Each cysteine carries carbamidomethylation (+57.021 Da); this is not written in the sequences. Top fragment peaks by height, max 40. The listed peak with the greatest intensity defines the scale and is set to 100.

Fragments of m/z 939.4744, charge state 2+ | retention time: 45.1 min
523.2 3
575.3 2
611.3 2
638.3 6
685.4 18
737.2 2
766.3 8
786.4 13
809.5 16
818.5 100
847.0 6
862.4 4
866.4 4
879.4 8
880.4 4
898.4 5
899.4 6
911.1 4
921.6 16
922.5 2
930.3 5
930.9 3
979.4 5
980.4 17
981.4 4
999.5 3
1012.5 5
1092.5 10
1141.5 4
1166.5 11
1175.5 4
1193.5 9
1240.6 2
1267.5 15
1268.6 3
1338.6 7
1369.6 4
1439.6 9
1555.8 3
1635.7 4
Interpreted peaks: 523.2: y4; 638.3: y5; 766.3: y6; 879.4: y7; 980.4: y8; 1166.5: y9; 1267.5: y10; 1439.6: y12; 1635.7: y14; 818.5: y14(2+); 611.3: b6; 898.4: b8; 999.5: b9; 1240.6: b11; 862.4: y7-NH3; 809.5: y14-H2O(2+); 1268.6: y10+i
First choice: EIPVTATWTLQDNFDK
How sure: high, 90%
Runners-up: none
Modifications: none
Theoretical neutral mass: 1876.9207 Da
Mass error: +7.2 ppm
Intensity explained: 61%
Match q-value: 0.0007
Stretches of unproven order: E1-I2, P3-V4, T5-A6, N13-K16

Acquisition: Sample details: run type: standard; material: synthetic tryptic peptide pool. Acquired on Orbitrap Fusion ETD with CID. Fragments were measured at unit resolution, so match them within 0.5 m/z. No biological sample was used; the peptides were synthesised.